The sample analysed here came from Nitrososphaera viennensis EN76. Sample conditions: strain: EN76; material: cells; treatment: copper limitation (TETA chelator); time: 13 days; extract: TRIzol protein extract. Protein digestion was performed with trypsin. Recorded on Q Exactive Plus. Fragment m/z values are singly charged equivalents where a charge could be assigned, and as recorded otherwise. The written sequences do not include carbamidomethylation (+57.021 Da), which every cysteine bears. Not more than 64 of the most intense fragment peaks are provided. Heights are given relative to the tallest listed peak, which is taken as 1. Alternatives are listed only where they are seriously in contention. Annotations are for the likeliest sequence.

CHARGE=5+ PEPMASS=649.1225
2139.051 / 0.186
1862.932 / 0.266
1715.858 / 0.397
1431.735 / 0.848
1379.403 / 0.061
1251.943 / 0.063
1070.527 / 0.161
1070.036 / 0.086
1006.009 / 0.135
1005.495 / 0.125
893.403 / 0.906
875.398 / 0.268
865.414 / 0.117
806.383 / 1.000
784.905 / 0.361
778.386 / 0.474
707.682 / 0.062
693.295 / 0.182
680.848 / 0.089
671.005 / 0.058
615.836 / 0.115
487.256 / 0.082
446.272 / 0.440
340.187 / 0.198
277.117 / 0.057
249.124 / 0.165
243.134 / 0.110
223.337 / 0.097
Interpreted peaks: 243.134 -> internal LE, 249.124 -> internal EF-CO, 277.117 -> internal EF, 340.187 -> internal PLE, 446.272 -> y4, 487.256 -> internal PLEF, 680.848 -> y13(2+), 693.295 -> b6, 778.386 -> a7, 784.905 -> y15(2+), 806.383 -> b7, 865.414 -> a8, 875.398 -> b8-H2O, 893.403 -> b8, 1005.495 -> y18(2+), 1070.036 -> y19(2+), 1431.735 -> y14, 1715.858 -> y16, 1862.932 -> y17, 2139.051 -> y19
Best candidate: SNYRDGLSPLEFFFHAMGGREGLVDTAVR [0.90]
Modifications: none
Monoisotopic mass: 3240.5775 Da
Mass error: -0.4 ppm
Explained intensity: 89%
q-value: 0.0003
From protein: Multifunctional fusion protein (rpoA, A0A060HJ87)
Position in protein: 834-862
Stretches of unproven order: S1-G6, P9-L10, M17-D25, T26-R29